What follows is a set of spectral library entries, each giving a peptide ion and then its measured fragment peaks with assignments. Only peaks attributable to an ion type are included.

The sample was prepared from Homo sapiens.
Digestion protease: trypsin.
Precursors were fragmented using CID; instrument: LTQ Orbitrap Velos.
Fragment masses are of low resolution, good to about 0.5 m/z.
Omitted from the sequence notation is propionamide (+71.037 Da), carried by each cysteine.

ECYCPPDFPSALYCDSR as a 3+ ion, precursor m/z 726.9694
541.7 56 y9 2+
551.2 23 y4
615.2 45 y10 2+
623.3 12 b4-H2O
641.1 42 b4 or b10 2+
667.9 18 b11-H2O 2+
676.8 7 b11 2+
714.4 56 y5
733.2 10 b12 2+
770.0 100 y13 2+
814.9 17 b13 2+
827.5 24 y6
857.0 8 y14 2+
901.9 8 b14 2+
950.3 33 b7
985.5 12 y8
1082.5 32 y9
1097.4 46 b8
1098.5 7 b8 isotope
Est. probability: 99%